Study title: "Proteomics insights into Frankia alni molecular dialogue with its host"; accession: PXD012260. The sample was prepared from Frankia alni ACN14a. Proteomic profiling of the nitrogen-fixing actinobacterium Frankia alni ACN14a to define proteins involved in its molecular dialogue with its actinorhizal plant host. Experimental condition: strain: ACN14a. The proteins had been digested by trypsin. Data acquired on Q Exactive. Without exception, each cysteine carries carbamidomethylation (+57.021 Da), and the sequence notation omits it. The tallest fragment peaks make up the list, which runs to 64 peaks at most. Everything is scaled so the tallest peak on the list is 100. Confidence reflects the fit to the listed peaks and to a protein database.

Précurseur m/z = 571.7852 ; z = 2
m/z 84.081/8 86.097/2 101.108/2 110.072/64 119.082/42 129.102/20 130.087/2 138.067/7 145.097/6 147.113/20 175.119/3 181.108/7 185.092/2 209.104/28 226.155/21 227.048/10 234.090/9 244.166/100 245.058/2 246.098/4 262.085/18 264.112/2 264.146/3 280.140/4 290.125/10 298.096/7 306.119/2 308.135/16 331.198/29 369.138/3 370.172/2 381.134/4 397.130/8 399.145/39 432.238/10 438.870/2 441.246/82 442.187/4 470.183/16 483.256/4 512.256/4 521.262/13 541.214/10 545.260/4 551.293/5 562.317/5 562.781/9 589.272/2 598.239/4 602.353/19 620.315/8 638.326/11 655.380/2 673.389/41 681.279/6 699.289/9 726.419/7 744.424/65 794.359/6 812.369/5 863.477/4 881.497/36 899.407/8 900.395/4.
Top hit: TCHAAGTLSPK - 0.99
Modified residues: only the fixed ones | Formula: C47H79N15O16S | Calculated mass: 1141.5550 Da | Mass error: +0.7 ppm | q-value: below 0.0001 | Taxon: Frankia alni
Assigned peaks:
| m/z | ion |
|---|---|
| 147.113 | y1 |
| 244.166 | y2 |
| 331.198 | y3 |
| 602.353 | y6 |
| 673.389 | y7 |
| 744.424 | y8 |
| 441.246 | y9++ |
| 521.262 | y10++ |
| 262.085 | b2 |
| 399.145 | b3 |
| 470.183 | b4 |
| 541.214 | b5 |
| 598.239 | b6 |
| 699.289 | b7 |
| 812.369 | b8 |
| 899.407 | b9 |
| 129.102 | y1-H2O |
| 130.087 | y1-NH3 |
| 226.155 | y2-H2O |
| 655.380 | y7-H2O |
| 726.419 | y8-H2O |
| 863.477 | y9-H2O |
| 432.238 | y9-H2O++ |
| 512.256 | y10-H2O++ |
| 381.134 | b3-H2O |
| 681.279 | b7-H2O |
| 794.359 | b8-H2O |
| 234.090 | a2 |
| 442.187 | a4 |
| 562.781 | prec-H2O++ |
| 181.108 | int(HA-CO) |
| 185.092 | int(SP) |
| 209.104 | int(HA) |
| 280.140 | int(HAA) |
| 298.096 | int(CH) |
| 84.081 | Imm-K-NH3 |
| 86.097 | Imm-L/I |
| 101.108 | Imm-K |
| 110.072 | Imm-H |